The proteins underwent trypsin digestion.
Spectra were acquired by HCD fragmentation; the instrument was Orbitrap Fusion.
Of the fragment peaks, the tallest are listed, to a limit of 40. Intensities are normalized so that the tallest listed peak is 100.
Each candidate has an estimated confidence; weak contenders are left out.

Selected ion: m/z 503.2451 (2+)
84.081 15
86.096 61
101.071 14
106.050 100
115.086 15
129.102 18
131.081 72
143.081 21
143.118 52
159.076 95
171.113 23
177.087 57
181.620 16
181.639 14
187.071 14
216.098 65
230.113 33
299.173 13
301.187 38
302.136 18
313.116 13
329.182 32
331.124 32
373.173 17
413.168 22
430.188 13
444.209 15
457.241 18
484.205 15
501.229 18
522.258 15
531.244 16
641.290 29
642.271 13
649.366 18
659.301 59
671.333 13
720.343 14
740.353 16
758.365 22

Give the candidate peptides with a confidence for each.
SAGIQSDVAAS (very strong, 99%)

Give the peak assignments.
y1: 106.050
y2: 177.087
b2: 159.076
b3: 216.098
b4: 329.182
b5: 457.241
b7: 659.301
b8: 758.365
y3-H2O: 230.113
y5-H2O: 444.209
y6-H2O: 531.244
b7-H2O: 641.290
b7-NH3: 642.271
b8-H2O: 740.353
a2: 131.081
a4: 301.187
internal-AA-CO: 115.086
internal-AA: 143.081
internal-GI-CO: 143.118
internal-GI: 171.113
internal-GIQ: 299.173
internal-SDV: 302.136
internal-QSD-H2O: 313.116
internal-QSD: 331.124
internal-SDVA: 373.173
immonium L/I: 86.096
immonium Q: 101.071

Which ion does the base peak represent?
m/z 106.050 is labelled y1, which refers to the last residue (S), charge 1+.

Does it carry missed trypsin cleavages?
None.

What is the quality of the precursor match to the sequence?
Using the theoretical m/z of 503.2460, one obtains an error of -1.8 ppm.